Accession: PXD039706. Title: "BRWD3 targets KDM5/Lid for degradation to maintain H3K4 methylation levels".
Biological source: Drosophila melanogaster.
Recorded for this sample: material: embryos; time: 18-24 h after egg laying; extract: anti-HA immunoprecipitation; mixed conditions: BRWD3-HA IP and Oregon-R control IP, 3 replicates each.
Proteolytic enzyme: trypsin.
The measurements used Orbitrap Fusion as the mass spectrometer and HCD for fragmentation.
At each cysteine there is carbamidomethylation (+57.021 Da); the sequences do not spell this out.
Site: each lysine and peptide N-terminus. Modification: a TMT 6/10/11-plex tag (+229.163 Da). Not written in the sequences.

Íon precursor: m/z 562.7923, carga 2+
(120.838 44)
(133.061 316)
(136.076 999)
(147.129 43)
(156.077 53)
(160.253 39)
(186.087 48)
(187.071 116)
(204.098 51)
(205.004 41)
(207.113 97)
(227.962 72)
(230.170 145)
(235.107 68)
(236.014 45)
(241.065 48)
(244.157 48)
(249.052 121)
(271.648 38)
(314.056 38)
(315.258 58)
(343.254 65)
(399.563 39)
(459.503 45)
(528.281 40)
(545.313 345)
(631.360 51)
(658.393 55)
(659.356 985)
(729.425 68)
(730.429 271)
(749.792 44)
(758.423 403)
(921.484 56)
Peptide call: LSDNVYAN
Posterior probability: 99%
Modifications: only the fixed ones
Chemical formula: C46[13C]4H78N11[15N]O17
Calculated mass: 1123.5712 Da
Intensity explained: 82%
Backbone bonds with an ion: 6 of 7
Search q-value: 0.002
Residues the ladder does not order: S2-D3
Identified fragments:
(120.838 44) unknown
(133.061 316) y1
(136.076 999) immonium Y
(147.129 43) unknown
(156.077 53) unknown
(160.253 39) unknown
(186.087 48) y2-H2O
(187.071 116) y2-NH3
(204.098 51) y2
(205.004 41) unknown
(207.113 97) int YA-CO
(227.962 72) unknown
(230.170 145) whole tag
(235.107 68) int YA
(236.014 45) unknown
(241.065 48) unknown
(244.157 48) unknown
(249.052 121) unknown
(271.648 38) unknown
(314.056 38) unknown
(315.258 58) a1
(343.254 65) b1
(399.563 39) unknown
(459.503 45) unknown
(528.281 40) unknown
(545.313 345) b3
(631.360 51) a4
(658.393 55) unknown
(659.356 985) b4
(729.425 68) unknown
(730.429 271) a5
(749.792 44) unknown
(758.423 403) b5
(921.484 56) b6